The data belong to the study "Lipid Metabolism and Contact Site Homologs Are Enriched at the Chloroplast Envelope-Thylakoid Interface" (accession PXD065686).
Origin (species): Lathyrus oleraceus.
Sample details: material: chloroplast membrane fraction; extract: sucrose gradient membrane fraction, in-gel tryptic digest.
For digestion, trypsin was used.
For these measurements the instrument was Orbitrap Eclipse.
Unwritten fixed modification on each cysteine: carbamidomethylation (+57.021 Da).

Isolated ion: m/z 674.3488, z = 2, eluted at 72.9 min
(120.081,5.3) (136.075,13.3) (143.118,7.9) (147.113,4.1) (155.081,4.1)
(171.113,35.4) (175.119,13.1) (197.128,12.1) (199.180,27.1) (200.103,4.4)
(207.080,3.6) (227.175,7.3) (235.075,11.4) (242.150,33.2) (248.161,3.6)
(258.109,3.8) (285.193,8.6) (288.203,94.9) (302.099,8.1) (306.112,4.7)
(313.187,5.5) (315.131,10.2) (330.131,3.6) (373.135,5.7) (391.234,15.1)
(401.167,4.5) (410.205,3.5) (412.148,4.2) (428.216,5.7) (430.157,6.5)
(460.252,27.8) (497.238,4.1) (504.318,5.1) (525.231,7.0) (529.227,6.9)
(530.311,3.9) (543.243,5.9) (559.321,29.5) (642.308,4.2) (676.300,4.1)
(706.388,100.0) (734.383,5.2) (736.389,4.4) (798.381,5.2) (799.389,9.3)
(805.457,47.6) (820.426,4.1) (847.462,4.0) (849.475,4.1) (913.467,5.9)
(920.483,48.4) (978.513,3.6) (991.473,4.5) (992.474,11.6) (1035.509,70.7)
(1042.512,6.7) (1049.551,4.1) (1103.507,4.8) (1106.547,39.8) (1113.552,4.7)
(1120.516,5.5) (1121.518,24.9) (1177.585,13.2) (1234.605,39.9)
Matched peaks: 175.12 is y1 +R | 288.20 is y2 +I | 460.25 is y4 +GD | 559.32 is y5 +V | 706.39 is y6 +F | 805.46 is y7 +V | 920.48 is y8 +D | 1035.51 is y9 +D | 1106.55 is y10 +A | 1177.59 is y11 +A | 1234.61 is y12 +G | 171.11 is b2 +IG | 242.15 is b3 +A | 313.19 is b4 +A | 428.22 is b5 +D | 543.24 is b6 +D | 642.31 is b7 +V | 410.21 is b5-18 | 525.23 is b6-18 | 143.12 is a2 | 285.19 is a4 | 200.10 is internal GAA | 258.11 is internal AAD | 302.10 is internal ADD | 315.13 is internal GAAD | 330.13 is internal DDV | 373.14 is internal AADD | 401.17 is internal ADDV | 120.08 is Imm-F
Best candidate: IGAADDVFVGDIR [secure]
Elemental formula: C59H94N16O20
Monoisotopic mass: 1346.6830 Da
Mass error: +0.0 ppm
Protein's organism: Pisum sativum
Observed mass: 1346.683 Da
Likely also present: IIEGDAEDLPFK/2 at m/z 673.85, with 147.11 is y1 | 227.18 is b2 | 391.23 is y3 | 504.32 is y4 | 991.47 is y9 | 1120.52 is y10